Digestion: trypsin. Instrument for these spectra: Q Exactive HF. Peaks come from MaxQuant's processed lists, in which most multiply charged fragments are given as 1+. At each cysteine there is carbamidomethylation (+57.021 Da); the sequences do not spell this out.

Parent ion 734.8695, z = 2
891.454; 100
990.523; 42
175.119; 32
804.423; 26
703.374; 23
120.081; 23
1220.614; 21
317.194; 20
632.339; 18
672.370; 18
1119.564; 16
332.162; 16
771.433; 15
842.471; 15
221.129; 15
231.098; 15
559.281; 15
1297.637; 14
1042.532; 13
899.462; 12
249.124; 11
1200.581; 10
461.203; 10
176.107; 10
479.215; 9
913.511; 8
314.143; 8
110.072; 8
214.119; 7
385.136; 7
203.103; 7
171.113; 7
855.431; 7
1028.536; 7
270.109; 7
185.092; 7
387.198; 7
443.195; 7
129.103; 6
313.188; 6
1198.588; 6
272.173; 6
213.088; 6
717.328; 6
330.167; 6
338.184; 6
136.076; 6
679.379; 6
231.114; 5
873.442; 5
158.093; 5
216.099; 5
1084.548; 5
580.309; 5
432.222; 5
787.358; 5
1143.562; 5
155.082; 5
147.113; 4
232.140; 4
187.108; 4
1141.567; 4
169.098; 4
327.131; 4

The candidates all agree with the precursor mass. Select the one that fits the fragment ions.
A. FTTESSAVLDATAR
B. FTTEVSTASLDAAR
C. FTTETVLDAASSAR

FTTEVSTASLDAAR, option B. Series b and y, matched ions: 6 for A, 12 for B and 6 for C.

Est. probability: 0.99
Peak identities: 891.45 y9 | 990.52 y10 | 175.12 y1 | 804.42 y8 | 703.37 y7 | 120.08 imm. F | 1220.61 y12 | 317.19 y3 | 632.34 y6 | 1119.56 y11 | 332.16 b3-H2O | 221.13 a2 | 231.10 int(TE) | 249.12 b2 | 461.20 b4-H2O | 479.22 b4 | 203.10 int(TT) | 185.09 int(TT-H2O) | 213.09 int(TE-H2O) | 330.17 int(TEV) | 231.11 b2-H2O | 873.44 y9-H2O | 158.09 y1-NH3 | 432.22 y4 | 187.11 int(VS) | 169.10 int(VS-H2O)